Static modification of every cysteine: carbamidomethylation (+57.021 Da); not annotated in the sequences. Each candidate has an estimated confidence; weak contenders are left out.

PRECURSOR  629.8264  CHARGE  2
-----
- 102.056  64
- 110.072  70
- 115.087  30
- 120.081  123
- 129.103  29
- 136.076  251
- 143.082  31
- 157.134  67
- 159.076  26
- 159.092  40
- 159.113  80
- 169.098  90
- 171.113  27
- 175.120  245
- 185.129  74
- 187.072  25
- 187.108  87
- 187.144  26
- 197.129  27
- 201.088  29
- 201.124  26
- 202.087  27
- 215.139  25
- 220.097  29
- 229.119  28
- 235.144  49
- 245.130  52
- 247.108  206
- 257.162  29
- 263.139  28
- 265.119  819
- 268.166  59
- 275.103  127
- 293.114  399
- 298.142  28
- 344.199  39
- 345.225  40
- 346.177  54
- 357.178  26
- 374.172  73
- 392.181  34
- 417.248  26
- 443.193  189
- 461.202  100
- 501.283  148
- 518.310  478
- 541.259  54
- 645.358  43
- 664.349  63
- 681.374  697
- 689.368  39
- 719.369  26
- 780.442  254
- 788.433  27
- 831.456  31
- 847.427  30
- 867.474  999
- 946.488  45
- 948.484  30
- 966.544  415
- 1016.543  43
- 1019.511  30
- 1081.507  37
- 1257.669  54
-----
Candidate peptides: {"EYVSVYPFVR": "99%"}
Formula: C61H87N13O16
Mass error: -0.9 ppm
Protein: Coproheme decarboxylase (cld, A0ABY3YWL2)
Protein positions: 139-148
Organism: Streptomyces rimosus
Order not shown by the fragments: E1-Y2, P7-V9
Annotated peaks: 102.056 [a1], 120.081 [immonium F], 136.076 [immonium Y], 159.113 [int. VS-CO], 169.098 [int. VS-H2O], 175.120 [y1], 187.108 [int. VS], 235.144 [int. YV-CO], 245.130 [int. PF], 257.162 [y2-NH3], 263.139 [int. YV], 265.119 [a2], 275.103 [b2-H2O], 293.114 [b2], 344.199 [int. PFV], 374.172 [b3-H2O], 392.181 [b3], 461.202 [b4-H2O], 501.283 [y4-NH3], 518.310 [y4], 664.349 [y5-NH3], 681.374 [y5], 780.442 [y6], 867.474 [y7], 966.544 [y8]

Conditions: The sample was taken from Streptomyces rimosus subsp. rimosus. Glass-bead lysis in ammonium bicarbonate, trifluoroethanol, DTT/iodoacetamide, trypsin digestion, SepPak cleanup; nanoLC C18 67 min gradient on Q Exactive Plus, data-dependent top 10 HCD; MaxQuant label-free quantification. Sample details: material: cells. Digestion: trypsin. Processing: isotope clusters collapsed and converted to charge 1; other peaks left as measured.